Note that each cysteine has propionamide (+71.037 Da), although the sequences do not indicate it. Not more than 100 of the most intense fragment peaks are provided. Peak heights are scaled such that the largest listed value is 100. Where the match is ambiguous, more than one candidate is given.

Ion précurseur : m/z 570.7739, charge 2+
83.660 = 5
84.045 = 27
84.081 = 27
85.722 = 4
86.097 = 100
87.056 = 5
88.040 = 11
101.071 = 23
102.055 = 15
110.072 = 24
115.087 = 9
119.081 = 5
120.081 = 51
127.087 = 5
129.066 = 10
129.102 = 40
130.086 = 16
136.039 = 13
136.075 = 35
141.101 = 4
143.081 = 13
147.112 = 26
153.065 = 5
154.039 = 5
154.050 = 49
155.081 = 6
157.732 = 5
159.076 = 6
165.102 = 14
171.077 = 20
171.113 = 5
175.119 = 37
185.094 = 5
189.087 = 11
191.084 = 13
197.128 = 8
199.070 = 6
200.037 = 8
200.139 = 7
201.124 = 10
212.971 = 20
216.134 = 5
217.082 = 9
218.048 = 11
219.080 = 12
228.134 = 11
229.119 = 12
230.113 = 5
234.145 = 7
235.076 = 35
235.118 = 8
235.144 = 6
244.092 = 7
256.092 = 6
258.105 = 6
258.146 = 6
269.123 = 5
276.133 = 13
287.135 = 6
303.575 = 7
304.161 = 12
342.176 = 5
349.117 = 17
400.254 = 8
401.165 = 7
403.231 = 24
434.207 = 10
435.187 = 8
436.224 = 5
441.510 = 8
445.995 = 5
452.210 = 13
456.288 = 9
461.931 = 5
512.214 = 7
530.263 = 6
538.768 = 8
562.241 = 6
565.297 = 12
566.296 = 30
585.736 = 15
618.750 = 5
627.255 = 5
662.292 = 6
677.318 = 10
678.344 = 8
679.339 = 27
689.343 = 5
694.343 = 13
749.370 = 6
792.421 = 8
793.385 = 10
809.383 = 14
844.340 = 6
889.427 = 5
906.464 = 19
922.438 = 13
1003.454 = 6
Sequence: SM[+15.9949]NINLW[+31.9898]SK (90%)
Error: +4.5 ppm
Share of listed intensity explained: 33%
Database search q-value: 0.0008
Protein's organism: Bos taurus
Precursor neutral mass: 1139.533 Da
Order not shown by the fragments: S1-M2
Ions assigned:
- y1 +K, 147.112
- y2 +S, 234.145
- y3 +W[+31.9898], 452.210
- y4 +L, 565.297
- y5 +N, 679.339
- y6 +I, 792.421
- y7 +N, 906.464
- b2 +SM[+15.9949], 235.076
- b3 +N, 349.117
- y1-18, 129.102
- y1-17, 130.086
- y2-18, 216.134
- y3-18, 434.207
- y3-17, 435.187
- y7-17, 889.427
- b2-64, 171.077
- precursor-64(2+), 538.768
- int. NIN, 342.176
- K-17 immonium, 84.081
- L/I immonium, 86.097
- N immonium, 87.056

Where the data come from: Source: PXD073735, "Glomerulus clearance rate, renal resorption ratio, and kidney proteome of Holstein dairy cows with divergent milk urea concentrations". Organism of origin: Bos taurus. Conditions of this sample: strain: German Holstein; material: kidney cortex and medulla; medium: total mixed ration, 15% crude protein. The digestion used trypsin. Measured on Q Exactive HF.